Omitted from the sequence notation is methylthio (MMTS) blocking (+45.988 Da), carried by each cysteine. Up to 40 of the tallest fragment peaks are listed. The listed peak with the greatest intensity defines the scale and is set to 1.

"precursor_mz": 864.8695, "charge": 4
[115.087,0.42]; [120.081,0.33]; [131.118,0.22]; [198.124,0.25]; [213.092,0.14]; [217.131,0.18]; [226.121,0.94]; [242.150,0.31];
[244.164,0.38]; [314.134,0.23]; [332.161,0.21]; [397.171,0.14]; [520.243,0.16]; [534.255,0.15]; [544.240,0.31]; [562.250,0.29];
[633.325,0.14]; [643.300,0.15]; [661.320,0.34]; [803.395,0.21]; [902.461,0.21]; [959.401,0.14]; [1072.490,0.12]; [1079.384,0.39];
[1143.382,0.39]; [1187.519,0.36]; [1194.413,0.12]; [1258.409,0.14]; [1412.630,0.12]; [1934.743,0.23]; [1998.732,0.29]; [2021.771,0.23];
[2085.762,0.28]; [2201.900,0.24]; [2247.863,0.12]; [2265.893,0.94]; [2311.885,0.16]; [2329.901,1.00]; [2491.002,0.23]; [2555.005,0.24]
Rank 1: IQPDTTFVPQPFSPDMFHLDPDM[+15.9949]CDM[+15.9949]EPK, 35%
Ions assigned:
120.081 immonium F
242.150 b2
244.164 y2
314.134 internal PDT
332.161 internal PFS
520.243 y4
544.240 internal PFSPD
562.250 internal PDTTF
661.320 internal PDTTFV
803.395 b7
902.461 b8
1079.384 y9-CH4SO
1143.382 y9
1194.413 y10-CH4SO
1258.409 y10
1934.743 y16-CH4SO
1998.732 y16
2021.771 y17-CH4SO
2085.762 y17
2265.893 y19-CH4SO
2311.885 y19-H2O
2329.901 y19
2491.002 y21-CH4SO
2555.005 y21

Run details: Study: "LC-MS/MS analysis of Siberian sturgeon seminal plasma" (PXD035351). The biological material was derived from Acipenser baerii. Seminal plasma by double centrifugation, 3 kDa concentration; TCEP reduction, MMTS alkylation, trypsin digestion, HLB desalting; Evosep One with C18 column, Orbitrap Exploris 480 DDA HCD, four MS1 ranges (350-600, 600-800, 800-1400, 350-1400 m/z). Conditions of this sample: material: seminal plasma; treatment: LH-RH injection. Enzymatic digestion was performed using trypsin. The measurements were made on Orbitrap Exploris 480.